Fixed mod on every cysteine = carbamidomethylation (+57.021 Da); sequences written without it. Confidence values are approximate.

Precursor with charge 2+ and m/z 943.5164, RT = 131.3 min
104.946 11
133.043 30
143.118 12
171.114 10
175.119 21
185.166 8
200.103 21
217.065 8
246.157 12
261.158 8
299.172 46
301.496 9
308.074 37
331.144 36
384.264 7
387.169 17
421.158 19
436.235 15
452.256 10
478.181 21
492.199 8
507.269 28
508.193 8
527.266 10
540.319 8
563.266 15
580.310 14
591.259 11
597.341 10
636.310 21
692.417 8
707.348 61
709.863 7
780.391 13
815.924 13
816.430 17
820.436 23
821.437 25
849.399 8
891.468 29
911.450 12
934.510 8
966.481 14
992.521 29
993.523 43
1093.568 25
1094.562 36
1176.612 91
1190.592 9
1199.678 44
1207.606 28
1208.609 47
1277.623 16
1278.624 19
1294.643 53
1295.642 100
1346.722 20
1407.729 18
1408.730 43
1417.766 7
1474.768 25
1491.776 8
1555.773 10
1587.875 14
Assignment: QAVLGAGLPISTDTTTVNK - near certain, 99%
Chemical formula: C81H140N22O29
Intensity explained: 24%
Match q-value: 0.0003
From protein: acetyl-CoA C-acetyltransferase (ACAT1, A0A8V0XE68)
Residues: 100-118
Residues the ladder does not order: Q1-A2, P9-I10, S11-V17, N18-K19
Interpreted peaks: y11 1176.612, b3 299.172, b15-NH3 1408.730, y15 1474.768, b2 200.103, y13 1346.722, b7-NH3 580.310, y16 1587.875, y9 966.481, b5-NH3 452.256, b7 597.341, y2 261.158, prec-H2O++ 934.510, b8-H2O 692.417, b6 540.319, y14 1417.766
Likely interfering peptide: AVCM(ox)ISNNTAVAEVFSR (2+, m/z 942.95): b2 171.114, y1 175.119, b3 331.144, b4 478.181, y10 1093.568, y12 1294.643, y13 1407.729

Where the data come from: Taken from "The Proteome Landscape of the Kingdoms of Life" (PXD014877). A survey of the proteomes of about 100 taxonomically diverse organisms from all kingdoms of life (bacteria, archaea, protists, fungi, plants, animals), measured with one standardized workflow using a microstructured chromatography column. Eukaryotic digests were split into 8 high-pH reversed-phase fractions, while prokaryotes were measured as single runs. The data are used to compare proteome composition across species and to train peptide property prediction. Automated in-StageTip (PreOmics iST) lysis, reduction and alkylation at 95 °C, trypsin/LysC digestion; eukaryotic peptides fractionated into 8 high-pH reversed-phase fractions; nanoLC on uPAC micropillar columns, label-free DDA on Q Exactive HF-X. Conditions of this sample: organism: Gallus gallus; fraction: high-pH fraction 7. The protease here was trypsin. Fragmentation: HCD.